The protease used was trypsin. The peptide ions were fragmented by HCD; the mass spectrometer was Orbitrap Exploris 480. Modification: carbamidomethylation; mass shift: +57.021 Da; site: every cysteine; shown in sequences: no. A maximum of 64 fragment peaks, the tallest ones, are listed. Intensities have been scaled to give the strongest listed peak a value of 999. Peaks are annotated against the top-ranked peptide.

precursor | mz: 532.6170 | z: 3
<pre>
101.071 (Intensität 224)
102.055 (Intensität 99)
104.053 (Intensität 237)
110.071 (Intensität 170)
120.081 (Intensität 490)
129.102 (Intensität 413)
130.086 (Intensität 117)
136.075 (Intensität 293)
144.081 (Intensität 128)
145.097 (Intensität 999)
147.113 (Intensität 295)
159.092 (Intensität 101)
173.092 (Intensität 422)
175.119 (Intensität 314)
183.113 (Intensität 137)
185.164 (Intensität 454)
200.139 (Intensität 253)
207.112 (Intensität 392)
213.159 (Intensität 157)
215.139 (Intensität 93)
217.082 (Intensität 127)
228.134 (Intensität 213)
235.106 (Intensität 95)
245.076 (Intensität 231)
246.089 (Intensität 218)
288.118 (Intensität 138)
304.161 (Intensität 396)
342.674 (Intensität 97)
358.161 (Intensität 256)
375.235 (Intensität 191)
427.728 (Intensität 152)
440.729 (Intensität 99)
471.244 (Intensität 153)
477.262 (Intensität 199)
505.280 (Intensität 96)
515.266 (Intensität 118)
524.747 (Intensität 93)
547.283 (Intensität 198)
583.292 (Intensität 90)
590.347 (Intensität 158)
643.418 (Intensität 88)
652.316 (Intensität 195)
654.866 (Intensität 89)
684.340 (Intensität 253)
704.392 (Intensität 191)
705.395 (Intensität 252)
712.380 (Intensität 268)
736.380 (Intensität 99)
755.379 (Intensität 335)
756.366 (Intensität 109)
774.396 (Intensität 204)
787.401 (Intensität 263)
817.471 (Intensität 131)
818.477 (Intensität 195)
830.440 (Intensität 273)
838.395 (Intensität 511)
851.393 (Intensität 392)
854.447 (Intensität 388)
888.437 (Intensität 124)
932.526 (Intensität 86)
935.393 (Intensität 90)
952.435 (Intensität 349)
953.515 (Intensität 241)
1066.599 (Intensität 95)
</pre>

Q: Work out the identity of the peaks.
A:
145.097	a(2)
173.092	b(2)
854.447	y(8)
755.379	y(7)
175.119	y(1)
712.380	y(13)^2
358.161	internal DEL
684.340	y(6)
953.515	y(9)
477.262	y(9)^2
547.283	y(5)
375.235	y(3)
110.071	immonium H
590.347	y(11)^2
471.244	internal DELL
427.728	y(8)^2
288.118	b(3)
102.055	immonium E
342.674	y(6)^2
1066.599	y(10)
654.866	y(12)^2

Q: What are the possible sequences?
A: TADELLVVAHGN(+0.98)SLR
Assignment confidence: confident, 98%
Not ruled out: none in contention